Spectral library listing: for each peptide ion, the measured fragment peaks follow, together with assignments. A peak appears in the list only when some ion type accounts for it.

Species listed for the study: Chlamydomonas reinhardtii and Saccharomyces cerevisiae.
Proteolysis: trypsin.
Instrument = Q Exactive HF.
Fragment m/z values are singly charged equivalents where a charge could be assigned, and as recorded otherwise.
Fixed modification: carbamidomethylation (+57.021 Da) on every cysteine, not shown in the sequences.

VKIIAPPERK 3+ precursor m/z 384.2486
84.0445 6 imm E-18
84.0813 30 imm K-17
86.0970 100 imm L/I
112.0872 12 imm R-17
129.1024 89 y1-18
130.0860 8 y1-17
147.1127 11 y1
228.1711 7 b2
525.3768 9 b5
529.3093 61 y4
626.3625 71 y5
697.3997 19 y6
Match probability: 0.99

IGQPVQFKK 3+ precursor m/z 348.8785
84.0451 10 imm Q-17
84.0813 17 imm K-17
86.0970 100 imm L/I
101.0714 11 imm Q
120.0811 90 imm F
129.1025 32 y1-18
130.0864 8 y1-17
147.1128 14 y1
153.1027 6 b2-18
171.1136 6 b2
325.1873 9 internal QPV
429.2459 12 y7-17^2
472.2547 7 internal PVQF
533.3096 7 y4-17
550.3371 7 y4
746.4575 40 y6
Match probability: 0.95

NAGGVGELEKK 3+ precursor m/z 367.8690
84.0449 10 imm E-18
84.0813 43 imm K-17
86.0969 85 imm L/I
87.0558 27 a1
102.0552 17 imm E
129.1023 100 y1-18
130.0869 16 y1-17
147.1128 24 y1
158.0925 43 a2
186.0874 17 b2
275.2082 29 y2
386.2395 13 y3-18
404.2507 9 y3
517.3348 21 y4
703.3977 74 y6
916.5084 14 y9
Match probability: 0.99

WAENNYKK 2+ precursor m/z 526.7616
84.0450 5 imm E-18
84.0814 23 imm K-17
87.0558 4 imm N
102.0554 12 imm E
129.1024 47 y1-18
130.0865 12 y1-17
136.0758 37 imm Y
147.1129 20 y1
159.0917 100 imm W
230.1293 23 a2
258.1241 14 b2
275.2073 9 y2
340.1240 4 internal ENN-18
358.1373 5 internal ENN
666.3563 9 y5
777.3901 4 y6-18
795.4014 22 y6
866.4365 35 y7
Match probability: 0.99

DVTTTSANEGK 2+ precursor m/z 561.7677
84.0812 4 imm K-17
102.0556 6 imm E
129.1031 9 y1-18
130.0862 3 y1-17
185.0928 10 internal TT-18
187.1079 100 a2
203.1031 10 internal TT
215.1028 35 b2
298.1407 8 b3-18
316.1519 6 b3
518.2612 9 y5
605.2903 17 y6
706.3342 23 y7
807.3833 18 y8
908.4310 31 y9
Match probability: 0.99